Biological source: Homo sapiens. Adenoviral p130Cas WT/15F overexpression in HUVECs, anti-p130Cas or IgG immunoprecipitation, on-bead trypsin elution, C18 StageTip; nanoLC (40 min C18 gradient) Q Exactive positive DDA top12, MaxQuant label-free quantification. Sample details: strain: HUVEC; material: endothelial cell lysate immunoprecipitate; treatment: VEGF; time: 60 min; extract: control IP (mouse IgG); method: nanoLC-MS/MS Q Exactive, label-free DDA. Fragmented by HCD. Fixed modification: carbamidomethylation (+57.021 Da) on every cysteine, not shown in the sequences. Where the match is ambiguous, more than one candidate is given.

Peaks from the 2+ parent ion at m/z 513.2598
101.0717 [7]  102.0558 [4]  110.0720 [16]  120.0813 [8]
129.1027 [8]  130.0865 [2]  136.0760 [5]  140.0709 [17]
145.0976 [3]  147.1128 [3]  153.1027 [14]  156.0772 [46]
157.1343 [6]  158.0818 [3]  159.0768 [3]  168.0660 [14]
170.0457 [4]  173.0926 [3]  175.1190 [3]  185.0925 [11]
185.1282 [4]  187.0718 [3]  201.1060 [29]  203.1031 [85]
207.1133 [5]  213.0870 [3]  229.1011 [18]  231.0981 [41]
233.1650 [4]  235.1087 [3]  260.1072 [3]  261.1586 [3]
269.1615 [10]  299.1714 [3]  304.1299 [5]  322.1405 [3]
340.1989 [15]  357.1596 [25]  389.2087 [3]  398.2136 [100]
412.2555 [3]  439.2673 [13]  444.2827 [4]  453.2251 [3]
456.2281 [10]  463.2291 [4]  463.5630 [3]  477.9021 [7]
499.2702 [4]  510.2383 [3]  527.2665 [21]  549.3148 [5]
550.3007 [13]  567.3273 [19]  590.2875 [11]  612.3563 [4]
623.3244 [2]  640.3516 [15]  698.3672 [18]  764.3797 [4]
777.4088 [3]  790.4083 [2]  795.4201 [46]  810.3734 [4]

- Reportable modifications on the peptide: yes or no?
  None.

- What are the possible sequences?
  TEPMQVALH, high

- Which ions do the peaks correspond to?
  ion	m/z
y1	156.08
y2	269.16
y3	340.20
y4	439.27
y5	567.33
y6	698.37
y7	795.42
y7^2+	398.21
b2	231.10
y5-17	550.30
b2-18	213.09
a2	203.10
int AL-28	157.13
int AL	185.13
int PM-28	201.11
int PM	229.10
int MQ	260.11
int QVA	299.17
int PMQ	357.16
int QVAL	412.26
int PMQV	456.23
int PMQVA	527.27
int PMQVAL	640.35
Imm-Q	101.07
Imm-E	102.06
Imm-H	110.07

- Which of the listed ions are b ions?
  b2.

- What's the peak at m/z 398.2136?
  The peak at m/z 398.2136 belongs to y7^2+, i.e. the last 7 residues (PMQVALH), charge 2+.

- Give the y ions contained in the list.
  y1, y2, y3, y4, y5, y6 and y7.

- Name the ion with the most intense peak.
  The peak at m/z 398.2136 is the ion y7^2+, which here means the last 7 residues (PMQVALH), charge 2+.